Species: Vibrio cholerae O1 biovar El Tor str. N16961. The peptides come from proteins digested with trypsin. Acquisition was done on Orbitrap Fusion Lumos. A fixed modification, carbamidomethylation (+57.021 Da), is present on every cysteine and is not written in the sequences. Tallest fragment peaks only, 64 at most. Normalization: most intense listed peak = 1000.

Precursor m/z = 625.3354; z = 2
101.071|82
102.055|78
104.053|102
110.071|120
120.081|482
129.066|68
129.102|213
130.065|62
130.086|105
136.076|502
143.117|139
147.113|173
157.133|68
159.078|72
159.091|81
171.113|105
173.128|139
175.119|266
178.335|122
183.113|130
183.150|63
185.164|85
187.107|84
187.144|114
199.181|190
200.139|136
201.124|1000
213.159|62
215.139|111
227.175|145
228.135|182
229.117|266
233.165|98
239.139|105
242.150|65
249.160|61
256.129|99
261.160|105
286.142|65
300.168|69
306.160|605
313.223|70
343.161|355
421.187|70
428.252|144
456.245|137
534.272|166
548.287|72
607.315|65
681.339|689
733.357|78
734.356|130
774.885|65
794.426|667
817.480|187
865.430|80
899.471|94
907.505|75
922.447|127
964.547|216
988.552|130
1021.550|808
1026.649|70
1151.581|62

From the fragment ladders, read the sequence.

Precursor: m/z 625.3354; charge: 2+; neutral mass: 1248.656 Da.

Stepping through the y ions from the C-terminus, beginning from water plus a proton (19.018):
y1 175.119: +156.101 = R
y2 306.160: +131.041 = M
y3 421.187: +115.027 = D
y4 534.272: +113.085 = L/I
y5 681.339: +147.067 = F
y6 794.426: +113.087 = L/I
y7 907.505: +113.079 = L/I
y? 1021.550: +114.045 = maybe N, or G + G
The last y ion falls 228.11 short of MH+, which corresponds to a gap (could be D + L/I, or E + V, in either order)

The b-ion series, read from the N-terminus, with a start of 1.007 (one proton):
b2 229.117: +228.110 = a gap (could be D + L/I, or E + V, or M + P, in either order)
b3 286.142: +57.025 = G
b4 343.161: +57.019 = G
b5 456.245: +113.084 = L/I

Combined: <gap 228.110>GGLLFLDMR. These steps give only the mass of each gap. Leu and Ile weigh the same, so both are written L.

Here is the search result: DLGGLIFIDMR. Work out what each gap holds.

Gap 228.110 -> DL (228.111)
Its calculated mass is 1248.654 Da, and the precursor gives 1248.656.

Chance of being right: 0.99
Peak identities: 175.119 (y1), 306.160 (y2), 421.187 (y3), 534.272 (y4), 681.339 (y5), 794.426 (y6), 907.505 (y7), 1021.550 (y9), 229.117 (b2), 286.142 (b3), 343.161 (b4), 456.245 (b5), 201.124 (a2), 428.252 (a5), 143.117 (int LG-CO), 171.113 (int LG), 199.181 (int LI-CO), 227.175 (int LI), 228.135 (int LGG), 233.165 (int IF-CO), 261.160 (int IF), 104.053 (imm M), 120.081 (imm F)